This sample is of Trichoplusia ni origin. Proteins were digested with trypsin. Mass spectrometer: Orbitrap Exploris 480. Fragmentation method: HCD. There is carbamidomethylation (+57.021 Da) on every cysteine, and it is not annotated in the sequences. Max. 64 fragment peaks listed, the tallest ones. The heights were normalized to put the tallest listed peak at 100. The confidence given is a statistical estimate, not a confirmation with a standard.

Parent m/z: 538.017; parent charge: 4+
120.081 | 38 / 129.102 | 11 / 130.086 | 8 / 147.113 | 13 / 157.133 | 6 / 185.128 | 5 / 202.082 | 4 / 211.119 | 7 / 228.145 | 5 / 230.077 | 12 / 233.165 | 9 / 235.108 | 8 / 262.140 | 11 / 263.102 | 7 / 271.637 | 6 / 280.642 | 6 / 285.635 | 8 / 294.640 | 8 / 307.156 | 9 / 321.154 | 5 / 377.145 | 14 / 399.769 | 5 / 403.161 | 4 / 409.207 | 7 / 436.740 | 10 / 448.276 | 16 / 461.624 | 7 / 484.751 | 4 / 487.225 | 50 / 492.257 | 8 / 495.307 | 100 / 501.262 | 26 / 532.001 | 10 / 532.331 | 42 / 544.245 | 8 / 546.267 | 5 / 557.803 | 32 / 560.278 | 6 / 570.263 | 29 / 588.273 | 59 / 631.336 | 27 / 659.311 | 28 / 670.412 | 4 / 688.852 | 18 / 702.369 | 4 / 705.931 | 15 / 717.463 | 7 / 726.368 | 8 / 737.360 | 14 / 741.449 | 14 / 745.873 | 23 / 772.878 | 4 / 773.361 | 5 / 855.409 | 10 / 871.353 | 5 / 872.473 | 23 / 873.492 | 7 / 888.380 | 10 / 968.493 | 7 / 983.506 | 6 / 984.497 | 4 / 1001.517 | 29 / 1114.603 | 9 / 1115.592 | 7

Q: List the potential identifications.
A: ARSGDTANDFIEGLRHFDK (99%)

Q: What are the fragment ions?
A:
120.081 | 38 [imm F] / 129.102 | 11 [y1-H2O] / 130.086 | 8 [y1-NH3] / 147.113 | 13 [y1] / 157.133 | 6 [?] / 185.128 | 5 [?] / 202.082 | 4 [internal ND-CO] / 211.119 | 7 [b2-NH3] / 228.145 | 5 [b2] / 230.077 | 12 [internal ND] / 233.165 | 9 [?] / 235.108 | 8 [internal DF-CO] / 262.140 | 11 [y2] / 263.102 | 7 [internal DF] / 271.637 | 6 [?] / 280.642 | 6 [?] / 285.635 | 8 [b6-H2O²⁺] / 294.640 | 8 [b6²⁺] / 307.156 | 9 [?] / 321.154 | 5 [b7-H2O²⁺] / 377.145 | 14 [internal NDF] / 399.769 | 5 [?] / 403.161 | 4 [?] / 409.207 | 7 [y3] / 436.740 | 10 [y7²⁺] / 448.276 | 16 [?] / 461.624 | 7 [?] / 484.751 | 4 [?] / 487.225 | 50 [b5] / 492.257 | 8 [y8-H2O²⁺] / 495.307 | 100 [?] / 501.262 | 26 [y8²⁺] / 532.001 | 10 [?] / 532.331 | 42 [?] / 544.245 | 8 [?] / 546.267 | 5 [y4] / 557.803 | 32 [y9²⁺] / 560.278 | 6 [a6] / 570.263 | 29 [b6-H2O] / 588.273 | 59 [b6] / 631.336 | 27 [y10²⁺] / 659.311 | 28 [b7] / 670.412 | 4 [?] / 688.852 | 18 [y11²⁺] / 702.369 | 4 [y5] / 705.931 | 15 [?] / 717.463 | 7 [?] / 726.368 | 8 [?] / 737.360 | 14 [y12-NH3²⁺] / 741.449 | 14 [?] / 745.873 | 23 [y12²⁺] / 772.878 | 4 [y13-NH3²⁺] / 773.361 | 5 [b8] / 855.409 | 10 [?] / 871.353 | 5 [b9-NH3] / 872.473 | 23 [y7] / 873.492 | 7 [?] / 888.380 | 10 [b9] / 968.493 | 7 [?] / 983.506 | 6 [y8-H2O] / 984.497 | 4 [y8-NH3] / 1001.517 | 29 [y8] / 1114.603 | 9 [y9] / 1115.592 | 7 [?]